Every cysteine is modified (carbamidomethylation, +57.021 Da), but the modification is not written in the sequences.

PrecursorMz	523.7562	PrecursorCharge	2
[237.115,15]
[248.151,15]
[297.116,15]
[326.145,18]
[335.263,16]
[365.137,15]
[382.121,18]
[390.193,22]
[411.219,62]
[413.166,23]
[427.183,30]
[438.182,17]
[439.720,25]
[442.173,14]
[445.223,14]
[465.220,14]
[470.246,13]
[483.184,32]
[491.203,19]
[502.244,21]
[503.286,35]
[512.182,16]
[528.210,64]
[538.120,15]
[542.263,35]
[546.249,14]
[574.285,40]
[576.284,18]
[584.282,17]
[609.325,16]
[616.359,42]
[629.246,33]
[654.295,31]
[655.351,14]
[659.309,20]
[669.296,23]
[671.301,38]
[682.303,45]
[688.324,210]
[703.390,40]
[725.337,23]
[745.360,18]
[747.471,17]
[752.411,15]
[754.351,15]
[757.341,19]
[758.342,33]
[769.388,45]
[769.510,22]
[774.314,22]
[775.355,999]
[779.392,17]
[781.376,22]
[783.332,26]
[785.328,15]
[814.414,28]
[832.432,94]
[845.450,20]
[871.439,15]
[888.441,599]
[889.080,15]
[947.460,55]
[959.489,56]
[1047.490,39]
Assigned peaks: 411.219 y_3 +YTK, 574.285 y_4 +Y, 688.324 y_5 +N, 775.355 y_6 +S, 888.441 y_7 +I, 959.489 y_8 +A, 671.301 y_5-NH3, 757.341 y_6-H2O, 758.342 y_6-NH3
Proposed sequence: SAISNYYTK (very strong)
PTMs: none
Elemental formula: C47H71N11O16
Calculated mass: 1045.5080 Da
Mass error: -9.7 ppm
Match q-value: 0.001
Protein's organism: Periconia digitata
Residues the ladder does not order: Y7-K9
Probable second peptide in the scan: TDESLINEK [z=2] - 390.193 y_3, 616.359 y_5, 703.390 y_6, 832.432 y_7, 947.460 y_8

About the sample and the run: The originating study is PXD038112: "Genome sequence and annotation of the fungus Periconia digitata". Organism: Periconia digitata. The sample: strain: Y3 (CNCM I-4278); material: mycelium. Proteolysis: trypsin. Analysis was carried out on timsTOF Pro.